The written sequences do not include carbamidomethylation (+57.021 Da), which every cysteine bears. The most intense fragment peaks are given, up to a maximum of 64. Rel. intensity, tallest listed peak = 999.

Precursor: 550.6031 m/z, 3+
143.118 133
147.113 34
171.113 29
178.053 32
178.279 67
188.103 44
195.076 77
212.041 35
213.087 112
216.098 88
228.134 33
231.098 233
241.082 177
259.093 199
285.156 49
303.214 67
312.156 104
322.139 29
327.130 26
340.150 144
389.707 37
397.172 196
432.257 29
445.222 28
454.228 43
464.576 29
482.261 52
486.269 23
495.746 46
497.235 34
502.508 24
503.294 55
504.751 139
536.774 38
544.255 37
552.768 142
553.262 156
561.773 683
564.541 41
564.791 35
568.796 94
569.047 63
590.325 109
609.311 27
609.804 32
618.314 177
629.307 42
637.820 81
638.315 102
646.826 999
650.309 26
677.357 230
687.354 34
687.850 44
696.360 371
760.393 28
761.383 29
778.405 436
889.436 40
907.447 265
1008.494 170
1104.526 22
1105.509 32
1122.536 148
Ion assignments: y1 +K = 147.113, y2 +R = 303.214, y3 +E = 432.257, y4 +A = 503.294, y5 +S = 590.325, y6 +S = 677.357, y7 +T = 778.405, y7++ = 389.707, y8 +E = 907.447, y8++ = 454.228, y9 +T = 1008.494, y9++ = 504.751, y10 +N = 1122.536, y10++ = 561.773, y11++ +I = 618.314, y12++ +G = 646.826, y13++ +V = 696.360, y13+++ = 464.576, b2 +EE = 259.093, y4-NH3 = 486.269, y7-H2O = 760.393, y7-NH3 = 761.383, y8-H2O = 889.436, y8-H2O++ = 445.222, y9-H2O++ = 495.746, y10-H2O = 1104.526, y10-NH3 = 1105.509, y10-H2O++ = 552.768, y10-NH3++ = 553.262, y11-H2O++ = 609.311, y11-NH3++ = 609.804, y12-H2O++ = 637.820, y12-NH3++ = 638.315, y13-H2O++ = 687.354, y13-NH3++ = 687.850, b2-H2O = 241.082, b3-H2O = 340.150, b4-H2O = 397.172, a2 = 231.098, int(GI-CO) = 143.118, int(GI) = 171.113, int(NT-CO) = 188.103, int(NT) = 216.098, int(IN) = 228.134, int(GIN) = 285.156
Candidates:
* EEVGINTETSSAERK (near certain)
PTMs: none
Calculated monoisotopic mass: 1648.7904 Da
Mass error: -1.8 ppm
Bond coverage: 13 of 14
Taxon: Homo sapiens
Order taken from the database: none

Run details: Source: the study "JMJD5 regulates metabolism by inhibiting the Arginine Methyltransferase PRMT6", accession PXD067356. The study covers Homo sapiens and Mus musculus. Sample conditions: genotype: JMJD5 wild type. Digestion was done with trypsin. Acquired on Orbitrap Fusion Lumos with HCD.